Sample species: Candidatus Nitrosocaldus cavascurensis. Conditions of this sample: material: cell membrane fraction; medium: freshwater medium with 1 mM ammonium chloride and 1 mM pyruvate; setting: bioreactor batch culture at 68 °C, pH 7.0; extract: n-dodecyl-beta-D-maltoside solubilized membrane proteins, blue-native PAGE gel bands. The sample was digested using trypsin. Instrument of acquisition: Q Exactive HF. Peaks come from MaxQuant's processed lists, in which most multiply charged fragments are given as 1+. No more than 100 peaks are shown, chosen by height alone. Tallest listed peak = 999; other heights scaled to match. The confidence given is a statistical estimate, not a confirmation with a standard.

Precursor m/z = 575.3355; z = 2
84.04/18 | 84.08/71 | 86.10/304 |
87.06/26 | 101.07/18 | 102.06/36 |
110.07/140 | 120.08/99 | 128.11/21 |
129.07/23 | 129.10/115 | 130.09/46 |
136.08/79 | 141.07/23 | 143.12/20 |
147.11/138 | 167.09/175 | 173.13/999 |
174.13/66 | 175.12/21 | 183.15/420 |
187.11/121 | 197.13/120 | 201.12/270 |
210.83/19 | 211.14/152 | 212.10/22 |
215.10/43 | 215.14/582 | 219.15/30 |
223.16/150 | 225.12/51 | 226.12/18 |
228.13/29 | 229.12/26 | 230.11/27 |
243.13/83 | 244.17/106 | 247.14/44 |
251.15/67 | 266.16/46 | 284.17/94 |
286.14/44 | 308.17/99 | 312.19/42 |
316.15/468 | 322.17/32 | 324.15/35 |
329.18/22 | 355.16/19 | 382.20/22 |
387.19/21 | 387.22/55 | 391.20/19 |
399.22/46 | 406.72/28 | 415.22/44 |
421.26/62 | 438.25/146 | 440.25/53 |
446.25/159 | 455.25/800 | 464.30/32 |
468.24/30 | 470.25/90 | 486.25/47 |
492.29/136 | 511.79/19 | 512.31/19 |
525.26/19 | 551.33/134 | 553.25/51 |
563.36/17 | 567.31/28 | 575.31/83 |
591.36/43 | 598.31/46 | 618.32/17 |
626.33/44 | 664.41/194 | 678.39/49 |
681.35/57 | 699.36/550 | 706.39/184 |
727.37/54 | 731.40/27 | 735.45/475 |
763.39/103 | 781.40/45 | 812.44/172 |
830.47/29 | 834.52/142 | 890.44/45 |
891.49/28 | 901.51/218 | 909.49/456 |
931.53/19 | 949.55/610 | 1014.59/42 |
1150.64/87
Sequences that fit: {"VTKTAIDVFR": "85%", "another sequence or form": "15%"}
PTMs: none; Formula: C52H88N14O15; Theoretical neutral mass: 1148.6554 Da; Mass error: +0.9 ppm; Explained intensity: 22%; Bond coverage: 3 of 9; Source protein: DnaJ domain protein (NCAV_1766, A0A2K5ATI1); Location: 458-467; Species: Candidatus Nitrosocaldus; Order not shown by the fragments: V1-T2, K3-D7, V8-F9
Peaks accounted for: 84.08 imm K-NH3 | 86.10 imm L/I | 120.08 imm F | 173.13 a2 | 174.13 a2 13C | 175.12 y1 | 201.12 b2 | 312.19 b3-NH3 | 399.22 internal-AIDV | 421.26 y3 | 931.53 y8-H2O | 949.55 y8